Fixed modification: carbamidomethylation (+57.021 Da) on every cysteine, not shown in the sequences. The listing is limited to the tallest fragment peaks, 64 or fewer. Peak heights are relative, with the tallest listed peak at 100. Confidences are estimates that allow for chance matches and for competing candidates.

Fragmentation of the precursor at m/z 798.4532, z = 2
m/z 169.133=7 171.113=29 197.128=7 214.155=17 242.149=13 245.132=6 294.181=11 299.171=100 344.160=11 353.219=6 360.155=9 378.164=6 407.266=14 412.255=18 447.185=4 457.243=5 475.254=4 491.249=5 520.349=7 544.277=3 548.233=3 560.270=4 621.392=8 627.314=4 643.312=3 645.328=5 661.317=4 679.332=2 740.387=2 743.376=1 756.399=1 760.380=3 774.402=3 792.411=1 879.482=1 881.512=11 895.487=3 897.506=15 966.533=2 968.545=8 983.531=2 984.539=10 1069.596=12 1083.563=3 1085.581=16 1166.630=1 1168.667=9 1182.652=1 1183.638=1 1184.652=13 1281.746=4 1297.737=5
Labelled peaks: 294.181 y2 +FK, 407.266 y3 +L, 520.349 y4 +I, 621.392 y5 +T, 897.506 y7 +P[Oxidation]Y, 984.539 y8 +S, 1085.581 y9 +T, 1184.652 y10 +V, 1297.737 y11 +I, 171.113 b2 +GI, 299.171 b3 +Q, 412.255 b4 +I, 966.533 y8-18, 214.155 int(IQ-28), 242.149 int(IQ), 360.155 int(P[Oxidation]YT-18), 378.164 int(P[Oxidation]YT), 491.249 int(P[Oxidation]YTI)
Match: GIQIVTSP[Oxidation]YTILFK - likely, 75% or another sequence or form - unlikely, 25%
Precursor neutral mass: 1594.892 Da

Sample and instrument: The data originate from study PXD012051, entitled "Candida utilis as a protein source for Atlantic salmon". Species sampled: Salmo salar. Sample conditions: material: blood plasma. The proteins underwent trypsin digestion. For these measurements the instrument was Q Exactive.